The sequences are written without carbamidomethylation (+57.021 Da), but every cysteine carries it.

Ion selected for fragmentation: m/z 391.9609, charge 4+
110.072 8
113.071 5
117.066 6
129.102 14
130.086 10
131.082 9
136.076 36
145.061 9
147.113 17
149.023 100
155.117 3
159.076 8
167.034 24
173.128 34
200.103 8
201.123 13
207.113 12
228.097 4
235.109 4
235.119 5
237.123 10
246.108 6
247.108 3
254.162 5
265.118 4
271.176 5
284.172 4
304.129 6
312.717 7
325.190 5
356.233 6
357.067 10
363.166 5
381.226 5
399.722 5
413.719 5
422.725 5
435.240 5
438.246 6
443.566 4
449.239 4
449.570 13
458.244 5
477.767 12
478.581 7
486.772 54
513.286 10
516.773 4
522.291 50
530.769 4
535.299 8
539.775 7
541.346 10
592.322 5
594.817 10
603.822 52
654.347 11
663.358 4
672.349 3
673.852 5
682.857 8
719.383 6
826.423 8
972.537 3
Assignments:
y(9)++	486.772
y(11)++	603.822
y(10)++	522.291
imm(Y)	136.076
a(2)+	173.128
y(1)+	147.113
y(1)-H2O+	129.102
b(2)+	201.123
y(9)-H2O++	477.767
internal YA-CO	207.113
y(12)++	654.347
internal TY-CO	237.123
y(10)-H2O++	513.286
y(11)-H2O++	594.817
y(1)-NH3+	130.086
internal SG	145.061
internal GT-CO	131.082
internal GT	159.076
y(13)++	682.857
y(5)+	535.299
imm(H)	110.072
internal SGT	246.108
y(4)+	438.246
y(7)+	719.383
internal SG-CO	117.066
y(3)+	381.226
internal PRPSPG	592.322
internal PH	235.119
internal PR	254.162
y(13)-H2O++	673.852
y(2)+	284.172
internal SGT-H2O	228.097
internal TY	265.118
internal YA	235.109
internal TY-H2O	247.108
y(9)+	972.537
Proposed peptide: LSGTYAPRPSPGPHK
Match probability: 99%
Mods: none
Molecular formula: C70H109N21O20
Theoretical neutral mass: 1563.8158 Da
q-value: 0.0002
Source protein: 40S ribosomal protein S4 (A0A0F7SUM4)
Location: 23-37
Measured neutral mass: 1563.814 Da
Order not shown by the fragments: L1-S2, P7-R8, P9-S10

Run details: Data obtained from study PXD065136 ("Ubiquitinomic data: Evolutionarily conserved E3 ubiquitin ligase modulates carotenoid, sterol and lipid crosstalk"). Taxon: Phaffia rhodozyma. Sample details: strain: CBS 6938; genotype: wild type; material: cells; time: 12 h culture; extract: K-ε-GG ubiquitin remnant peptide enrichment. The proteins were cleaved with trypsin. Spectra from Q Exactive HF-X, fragmentation method HCD.